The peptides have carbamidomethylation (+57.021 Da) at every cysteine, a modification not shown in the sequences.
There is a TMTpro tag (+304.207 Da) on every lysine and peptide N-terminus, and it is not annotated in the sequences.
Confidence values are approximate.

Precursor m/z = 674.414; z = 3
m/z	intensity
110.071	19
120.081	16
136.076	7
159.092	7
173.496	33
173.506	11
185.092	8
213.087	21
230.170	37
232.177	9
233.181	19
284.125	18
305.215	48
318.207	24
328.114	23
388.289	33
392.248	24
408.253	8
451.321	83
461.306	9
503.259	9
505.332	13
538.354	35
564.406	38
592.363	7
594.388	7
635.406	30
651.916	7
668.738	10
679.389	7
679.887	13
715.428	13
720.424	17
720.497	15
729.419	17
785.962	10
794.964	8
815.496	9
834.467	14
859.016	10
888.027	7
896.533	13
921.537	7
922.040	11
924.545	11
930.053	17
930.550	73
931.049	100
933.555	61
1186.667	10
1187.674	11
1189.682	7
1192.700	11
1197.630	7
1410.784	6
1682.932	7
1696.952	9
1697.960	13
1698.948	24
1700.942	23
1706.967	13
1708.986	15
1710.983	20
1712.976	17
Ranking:
1. ISSYGRFSRVLK: 80%
2. SISYGRFSRVLK: 10%
Precursor neutral mass: 2020.220 Da
Peak assignments (top candidate): 451.32 [y1] | 564.41 [y2] | 715.43 [y9(2+)] | 505.33 [b2] | 592.36 [b3] | 679.89 [b9(2+)] | 729.42 [b10(2+)] | 785.96 [b11(2+)] | 668.74 [prec-17(3+)] | 120.08 [imm. F] | 136.08 [imm. Y] | 305.22 [tag ion]

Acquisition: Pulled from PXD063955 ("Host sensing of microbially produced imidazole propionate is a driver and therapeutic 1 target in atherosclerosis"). Organism: Mus musculus. The digestion used trypsin. The fragmentation method was HCD, and the measurements were made on Orbitrap Fusion.